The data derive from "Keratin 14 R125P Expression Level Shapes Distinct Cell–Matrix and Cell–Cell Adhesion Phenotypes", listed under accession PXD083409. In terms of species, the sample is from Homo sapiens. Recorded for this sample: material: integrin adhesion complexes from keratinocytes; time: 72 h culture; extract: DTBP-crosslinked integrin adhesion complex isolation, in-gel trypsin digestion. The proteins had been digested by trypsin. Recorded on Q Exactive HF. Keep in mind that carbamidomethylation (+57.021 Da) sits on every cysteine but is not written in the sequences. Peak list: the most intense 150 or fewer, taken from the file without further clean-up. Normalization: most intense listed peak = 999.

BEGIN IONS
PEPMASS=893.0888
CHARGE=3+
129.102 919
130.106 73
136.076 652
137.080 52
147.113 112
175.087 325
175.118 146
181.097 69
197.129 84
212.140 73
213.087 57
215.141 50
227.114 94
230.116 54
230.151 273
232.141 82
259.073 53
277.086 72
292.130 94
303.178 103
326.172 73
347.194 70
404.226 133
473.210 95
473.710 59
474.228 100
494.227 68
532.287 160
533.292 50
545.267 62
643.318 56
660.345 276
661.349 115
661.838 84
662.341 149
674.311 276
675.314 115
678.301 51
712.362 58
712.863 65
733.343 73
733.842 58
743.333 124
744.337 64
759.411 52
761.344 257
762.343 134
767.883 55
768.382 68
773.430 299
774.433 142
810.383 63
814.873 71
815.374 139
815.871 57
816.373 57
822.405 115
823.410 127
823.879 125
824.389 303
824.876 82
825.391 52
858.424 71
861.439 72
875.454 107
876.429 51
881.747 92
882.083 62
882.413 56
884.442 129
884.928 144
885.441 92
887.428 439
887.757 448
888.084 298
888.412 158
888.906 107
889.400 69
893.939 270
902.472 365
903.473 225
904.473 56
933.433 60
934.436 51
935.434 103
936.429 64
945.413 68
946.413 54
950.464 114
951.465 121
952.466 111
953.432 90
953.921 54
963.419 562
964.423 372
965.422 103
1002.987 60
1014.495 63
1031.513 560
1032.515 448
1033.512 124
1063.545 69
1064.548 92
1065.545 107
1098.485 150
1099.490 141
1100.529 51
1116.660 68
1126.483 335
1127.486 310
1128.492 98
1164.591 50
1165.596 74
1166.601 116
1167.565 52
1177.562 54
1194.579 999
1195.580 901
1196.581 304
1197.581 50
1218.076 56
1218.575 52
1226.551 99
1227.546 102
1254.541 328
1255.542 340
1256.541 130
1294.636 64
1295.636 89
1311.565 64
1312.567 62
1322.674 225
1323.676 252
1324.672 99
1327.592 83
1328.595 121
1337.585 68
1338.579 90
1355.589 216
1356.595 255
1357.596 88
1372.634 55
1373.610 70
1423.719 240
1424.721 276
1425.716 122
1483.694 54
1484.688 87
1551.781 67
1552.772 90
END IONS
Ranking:
1) SRTEAESW[Oxidation]YQTKYEELQQTAGR 0.90
Elemental formula: C114H173N33O42 | Monoisotopic mass: 2676.2416 Da | Protein: Keratin, type II cytoskeletal 5 (KRT5, P13647) | Residues: 353-374 | Order taken from the database: S1-E4
Peak assignments: 136.076 = Imm-Y, 137.080 = Imm-Y iso1, 175.118 = y1+, 212.140 = int(TK-H2O), 227.114 = b2-NH3+, 230.116 = int(QT), 230.151 = int(TK), 232.141 = y2+, 292.130 = int(YQ), 303.178 = y3+, 404.226 = y4+, 473.210 = b8-H2O++, 473.710 = b8-H2O++ iso1, 474.228 = b4+, 532.287 = y5+, 533.292 = y5+ iso1, 545.267 = b5+, 643.318 = y6-NH3+, 660.345 = y6+, 661.349 = y6+ iso1, 661.838 = y11++, 674.311 = b6+, 675.314 = b6+ iso1, 678.301 = b11++, 712.362 = y12++, 712.863 = y12++ iso1, 733.343 = b12-H2O++, 733.842 = b12-H2O++ iso1, 743.333 = b7-H2O+, 744.337 = b7-H2O+ iso1, 761.344 = b7+, 762.343 = b7+ iso1, 767.883 = y13-NH3++, 768.382 = y13-NH3++ iso1, 773.430 = y7+, 774.433 = y7+ iso1, 814.873 = b13-H2O++, 823.879 = b13++, 902.472 = y8+, 903.473 = y8+ iso1, 904.473 = y8+ iso2, 945.413 = b8-H2O+, 946.413 = b8-H2O+ iso1, 963.419 = b8+, 964.423 = b8+ iso1, 965.422 = b8+ iso2, 1014.495 = y9-NH3+, 1031.513 = y9+, 1032.515 = y9+ iso1, 1033.512 = y9+ iso2, 1098.485 = a9+, 1099.490 = a9+ iso1, 1126.483 = b9+, 1127.486 = b9+ iso1, 1128.492 = b9+ iso2, 1194.579 = y10+, 1195.580 = y10+ iso1, 1196.581 = y10+ iso2, 1197.581 = y10+ iso3, 1226.551 = a10+, 1227.546 = a10+ iso1, 1254.541 = b10+, 1255.542 = b10+ iso1, 1256.541 = b10+ iso2, 1322.674 = y11+, 1323.676 = y11+ iso1, 1324.672 = y11+ iso2, 1327.592 = a11+, 1328.595 = a11+ iso1, 1337.585 = b11-H2O+, 1338.579 = b11-H2O+ iso1, 1355.589 = b11+, 1356.595 = b11+ iso1, 1357.596 = b11+ iso2, 1423.719 = y12+, 1424.721 = y12+ iso1, 1425.716 = y12+ iso2, 1483.694 = b12+, 1484.688 = b12+ iso1, 1551.781 = y13+, 1552.772 = y13+ iso1